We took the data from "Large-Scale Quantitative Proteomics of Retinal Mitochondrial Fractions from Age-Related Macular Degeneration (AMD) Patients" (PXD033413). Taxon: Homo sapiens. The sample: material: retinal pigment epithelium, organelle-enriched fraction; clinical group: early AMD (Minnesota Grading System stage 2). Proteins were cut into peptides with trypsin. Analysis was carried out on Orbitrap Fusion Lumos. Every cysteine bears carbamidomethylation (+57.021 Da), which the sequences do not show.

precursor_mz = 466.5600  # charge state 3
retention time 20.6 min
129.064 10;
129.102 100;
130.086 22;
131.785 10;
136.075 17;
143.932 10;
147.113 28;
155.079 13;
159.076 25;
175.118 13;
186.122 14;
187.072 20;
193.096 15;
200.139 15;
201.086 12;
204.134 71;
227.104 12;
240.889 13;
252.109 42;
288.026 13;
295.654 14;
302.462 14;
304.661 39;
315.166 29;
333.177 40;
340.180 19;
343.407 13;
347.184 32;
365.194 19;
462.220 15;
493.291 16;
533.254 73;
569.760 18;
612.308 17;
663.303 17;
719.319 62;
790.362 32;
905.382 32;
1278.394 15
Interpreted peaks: 147.113 y1+; 204.134 y2+; 333.177 y3+; 462.220 y4+; 533.254 y5+; 719.319 y7+; 790.362 y8+; 905.382 y9+; 252.109 b2+; 365.194 b3+; 493.291 b4+; 304.661 b5++; 340.180 b6++; 129.102 y1-H2O+; 130.086 y1-NH3+; 186.122 y2-H2O+; 315.166 y3-H2O+; 347.184 b3-H2O+; 295.654 b5-H2O++; 129.064 internal-AG; 159.076 internal-DA-CO; 187.072 internal-DA; 201.086 internal-EA
Likeliest peptide: HNLKDAGEAEEGK
Probability: 0.99
Modifications: none | Formula: C57H92N18O23 | Matched intensity: 77% | Bonds covered: 10 of 12 | Organism: Homo sapiens | Stretches of unproven order: H1-N2, G7-E8